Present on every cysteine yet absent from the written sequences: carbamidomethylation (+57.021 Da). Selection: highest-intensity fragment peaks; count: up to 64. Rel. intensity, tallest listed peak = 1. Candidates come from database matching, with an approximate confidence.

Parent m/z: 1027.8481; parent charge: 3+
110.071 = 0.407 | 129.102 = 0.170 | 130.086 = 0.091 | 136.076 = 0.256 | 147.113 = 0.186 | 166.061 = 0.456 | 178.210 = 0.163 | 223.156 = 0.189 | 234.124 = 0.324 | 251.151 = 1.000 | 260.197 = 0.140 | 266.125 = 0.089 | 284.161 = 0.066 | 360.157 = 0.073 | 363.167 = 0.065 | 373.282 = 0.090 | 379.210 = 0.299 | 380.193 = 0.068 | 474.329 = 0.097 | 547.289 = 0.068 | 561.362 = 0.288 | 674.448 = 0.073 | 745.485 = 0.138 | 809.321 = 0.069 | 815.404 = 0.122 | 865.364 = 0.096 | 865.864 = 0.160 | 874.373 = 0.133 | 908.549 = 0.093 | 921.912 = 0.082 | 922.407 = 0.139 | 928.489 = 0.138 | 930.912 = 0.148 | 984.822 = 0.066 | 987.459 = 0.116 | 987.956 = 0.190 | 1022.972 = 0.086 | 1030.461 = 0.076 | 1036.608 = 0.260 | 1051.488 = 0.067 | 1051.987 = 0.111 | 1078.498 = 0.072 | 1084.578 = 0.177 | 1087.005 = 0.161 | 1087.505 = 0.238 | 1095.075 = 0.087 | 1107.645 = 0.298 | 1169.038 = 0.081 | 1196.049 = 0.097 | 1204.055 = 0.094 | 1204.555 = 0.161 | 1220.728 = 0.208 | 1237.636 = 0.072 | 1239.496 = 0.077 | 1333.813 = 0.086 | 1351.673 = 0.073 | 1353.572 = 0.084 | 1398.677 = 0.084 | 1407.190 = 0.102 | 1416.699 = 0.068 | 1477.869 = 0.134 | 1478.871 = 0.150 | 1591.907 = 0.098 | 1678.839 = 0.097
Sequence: IHQNN(+0.98)GLDTEN(+0.98)NHNGSLLAGAYAISTLIK with an M+1 precursor (0.40); or IHQN(+0.98)N(+0.98)GLDTENNHNGSLLAGAYAISTLIK with an M+1 precursor (0.40); or IHQN(+0.98)NGLDTEN(+0.98)NHNGSLLAGAYAISTLIK with an M+1 precursor (0.05)
Observed mass: 3080.522 Da (M+1 peak)
Annotated peaks (top candidate):
110.071 = 0.407 = imm(H) | 129.102 = 0.170 = y1-H2O | 130.086 = 0.091 = y1-NH3 | 136.076 = 0.256 = imm(Y) | 147.113 = 0.186 = y1 | 166.061 = 0.456 = unassigned | 178.210 = 0.163 = unassigned | 223.156 = 0.189 = a2 | 234.124 = 0.324 = unassigned | 251.151 = 1.000 = b2 | 260.197 = 0.140 = y2 | 266.125 = 0.089 = internal HQ | 284.161 = 0.066 = unassigned | 360.157 = 0.073 = unassigned | 363.167 = 0.065 = internal AGAY | 373.282 = 0.090 = y3 | 379.210 = 0.299 = b3 | 380.193 = 0.068 = unassigned | 474.329 = 0.097 = y4 | 547.289 = 0.068 = unassigned | 561.362 = 0.288 = y5 | 674.448 = 0.073 = y6 | 745.485 = 0.138 = y7 | 809.321 = 0.069 = unassigned | 815.404 = 0.122 = unassigned | 865.364 = 0.096 = b16-H2O 2+ | 865.864 = 0.160 = b16-NH3 2+ | 874.373 = 0.133 = b16 2+ | 908.549 = 0.093 = y8 | 921.912 = 0.082 = b17-H2O 2+ | 922.407 = 0.139 = b17-NH3 2+ | 928.489 = 0.138 = unassigned | 930.912 = 0.148 = b17 2+ | 984.822 = 0.066 = unassigned | 987.459 = 0.116 = b18 2+ | 987.956 = 0.190 = b18 2+ 13C | 1022.972 = 0.086 = b19 2+ | 1030.461 = 0.076 = unassigned | 1036.608 = 0.260 = y10 | 1051.488 = 0.067 = b20 2+ | 1051.987 = 0.111 = b20 2+ 13C | 1078.498 = 0.072 = b21-NH3 2+ | 1084.578 = 0.177 = unassigned | 1087.005 = 0.161 = b21 2+ | 1087.505 = 0.238 = b21 2+ 13C | 1095.075 = 0.087 = unassigned | 1107.645 = 0.298 = y11 | 1169.038 = 0.081 = unassigned | 1196.049 = 0.097 = unassigned | 1204.055 = 0.094 = b23 2+ | 1204.555 = 0.161 = b23 2+ 13C | 1220.728 = 0.208 = y12 | 1237.636 = 0.072 = unassigned | 1239.496 = 0.077 = unassigned | 1333.813 = 0.086 = y13 | 1351.673 = 0.073 = y26 2+ | 1353.572 = 0.084 = unassigned | 1398.677 = 0.084 = unassigned | 1407.190 = 0.102 = y27-NH3 2+ | 1416.699 = 0.068 = unassigned | 1477.869 = 0.134 = y15 | 1478.871 = 0.150 = y15 13C | 1591.907 = 0.098 = y16 | 1678.839 = 0.097 = unassigned

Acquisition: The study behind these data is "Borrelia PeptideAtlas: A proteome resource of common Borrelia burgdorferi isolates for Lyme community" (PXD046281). Organism of origin: Borreliella burgdorferi. Experimental condition: run type: fraction series; strain: B31-5A4; extract: total proteome, high pH reversed-phase fractionation; fraction: fraction 6.